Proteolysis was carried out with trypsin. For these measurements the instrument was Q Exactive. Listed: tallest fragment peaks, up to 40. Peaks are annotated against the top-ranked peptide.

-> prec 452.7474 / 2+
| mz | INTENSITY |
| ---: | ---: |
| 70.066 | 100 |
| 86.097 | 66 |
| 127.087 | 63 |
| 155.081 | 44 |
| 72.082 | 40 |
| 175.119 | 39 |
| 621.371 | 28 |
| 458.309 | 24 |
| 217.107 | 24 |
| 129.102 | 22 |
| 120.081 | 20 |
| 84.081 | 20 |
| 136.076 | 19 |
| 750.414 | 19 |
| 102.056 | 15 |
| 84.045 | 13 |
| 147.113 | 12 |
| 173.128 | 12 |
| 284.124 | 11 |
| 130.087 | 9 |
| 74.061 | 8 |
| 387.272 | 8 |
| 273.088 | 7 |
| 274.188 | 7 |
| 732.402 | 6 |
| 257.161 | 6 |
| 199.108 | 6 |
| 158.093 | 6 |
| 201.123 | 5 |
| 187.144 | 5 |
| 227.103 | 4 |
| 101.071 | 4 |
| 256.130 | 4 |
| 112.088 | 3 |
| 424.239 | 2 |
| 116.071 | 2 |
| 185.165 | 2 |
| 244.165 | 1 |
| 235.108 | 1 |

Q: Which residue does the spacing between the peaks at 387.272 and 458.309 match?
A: The gap amounts to 71.037; the matching residue is alanine (A) at residue mass 71.037.

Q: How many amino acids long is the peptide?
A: 8 amino acid residues.

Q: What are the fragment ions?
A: Imm-P = 70.066, Imm-V = 72.082, Imm-E-H2O = 84.045, Imm-L/I = 86.097, Imm-E = 102.056, Imm-R-NH3 = 112.088, a2 = 127.087, Imm-Y = 136.076, b2 = 155.081, y1-NH3 = 158.093, y1 = 175.119, PE-CO internal = 199.108, PE internal = 227.103, YA internal = 235.108, a3 = 256.130, y2-NH3 = 257.161, y2 = 274.188, b3 = 284.124, y3 = 387.272, y7(2+) = 424.239, y4 = 458.309, y5 = 621.371, y6-H2O = 732.402, y6 = 750.414

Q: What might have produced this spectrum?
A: GPEYALVR
Match confidence: 99%
Other possibilities: none